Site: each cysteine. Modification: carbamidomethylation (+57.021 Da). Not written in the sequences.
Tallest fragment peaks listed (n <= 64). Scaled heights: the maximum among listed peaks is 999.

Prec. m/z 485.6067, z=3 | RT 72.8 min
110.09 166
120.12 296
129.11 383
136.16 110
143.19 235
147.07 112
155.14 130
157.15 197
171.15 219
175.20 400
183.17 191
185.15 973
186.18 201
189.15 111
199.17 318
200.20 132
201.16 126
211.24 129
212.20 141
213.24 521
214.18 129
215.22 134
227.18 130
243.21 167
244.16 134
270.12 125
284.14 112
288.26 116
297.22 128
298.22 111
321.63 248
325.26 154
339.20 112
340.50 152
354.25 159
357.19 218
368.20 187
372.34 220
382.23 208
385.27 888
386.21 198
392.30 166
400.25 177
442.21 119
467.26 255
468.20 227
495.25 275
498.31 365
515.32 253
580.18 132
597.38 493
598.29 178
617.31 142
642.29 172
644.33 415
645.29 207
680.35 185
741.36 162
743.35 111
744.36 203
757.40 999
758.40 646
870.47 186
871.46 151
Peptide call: ESPGGLGIM[Oxidation]VIPLR - 0.98
Theoretical neutral mass: 1453.7963 Da
Intensity explained: 20%
Bonds covered: 6 of 13
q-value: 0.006
Protein: Putative DNA-directed RNA polymerase beta subunit 1 (SPN3US_0023, G5DEB6)
Protein positions: 405-418
Species: Salmonella phage
Neutral mass: 1453.798 Da
Order taken from the database: E1-I8
What each peak is: y3 (385.27), y5 (597.38), y1 (175.20), y4 (498.31), y6 (744.36), y3 isotope (386.21), y3-NH3 (368.20), y2-H2O (270.12), y2 (288.26), a2 (189.15)

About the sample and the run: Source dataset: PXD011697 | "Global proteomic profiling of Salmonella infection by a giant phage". Sample species: Salmonella phage SPN3US. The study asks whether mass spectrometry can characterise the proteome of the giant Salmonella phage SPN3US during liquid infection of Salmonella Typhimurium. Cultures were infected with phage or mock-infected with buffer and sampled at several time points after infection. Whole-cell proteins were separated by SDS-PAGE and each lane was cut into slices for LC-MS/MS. Sample conditions: material: cells; medium: M9CA medium with glucose. The sample was digested using trypsin. Instrument used: Orbitrap Fusion Lumos. Fragment m/z values are accurate only to about 0.5.